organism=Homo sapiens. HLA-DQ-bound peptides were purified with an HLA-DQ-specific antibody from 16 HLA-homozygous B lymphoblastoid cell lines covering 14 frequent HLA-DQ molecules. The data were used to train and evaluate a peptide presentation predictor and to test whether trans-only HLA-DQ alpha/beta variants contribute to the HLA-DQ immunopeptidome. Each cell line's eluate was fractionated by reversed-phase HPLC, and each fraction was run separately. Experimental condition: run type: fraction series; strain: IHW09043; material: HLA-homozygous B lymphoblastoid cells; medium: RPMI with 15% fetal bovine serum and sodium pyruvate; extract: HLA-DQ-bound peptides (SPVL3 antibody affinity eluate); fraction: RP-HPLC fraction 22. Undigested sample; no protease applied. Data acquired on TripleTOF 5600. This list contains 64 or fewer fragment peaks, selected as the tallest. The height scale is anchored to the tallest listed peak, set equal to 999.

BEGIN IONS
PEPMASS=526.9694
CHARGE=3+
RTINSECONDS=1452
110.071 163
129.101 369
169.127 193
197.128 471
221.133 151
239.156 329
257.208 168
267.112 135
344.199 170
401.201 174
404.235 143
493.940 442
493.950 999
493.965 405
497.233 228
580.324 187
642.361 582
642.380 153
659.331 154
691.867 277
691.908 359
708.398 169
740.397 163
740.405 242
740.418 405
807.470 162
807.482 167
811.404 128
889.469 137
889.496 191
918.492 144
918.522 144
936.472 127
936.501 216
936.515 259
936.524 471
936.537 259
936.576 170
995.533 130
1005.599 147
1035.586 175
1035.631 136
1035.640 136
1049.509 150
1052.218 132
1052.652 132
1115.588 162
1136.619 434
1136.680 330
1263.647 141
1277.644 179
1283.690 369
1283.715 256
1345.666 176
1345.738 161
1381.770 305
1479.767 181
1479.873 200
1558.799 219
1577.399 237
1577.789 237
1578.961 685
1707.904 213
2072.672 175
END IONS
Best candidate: VPVFTVEVKNYGVK
Assignment confidence: very strong
Close rivals: -
Modified residues: none | Elemental formula: C75H119N17O20 | Calculated mass: 1577.8817 Da | Mass error: +2.9 ppm | Intensity explained: 28% | Bonds covered: 8 of 13 | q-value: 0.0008 | Residues whose order the peaks leave open: K9-K14
Assignments: y1-H2O at 129.101 | b2 at 197.128 | int(PVF) at 344.199 | y7++ at 404.235 | y13+++ at 493.940 | y11++ at 642.361 | y6 at 708.398 | y13++ at 740.418 | y7 at 807.470 | y8-H2O at 918.492 | y8 at 936.515 | y9 at 1035.586 | y10 at 1136.619 | y11 at 1283.690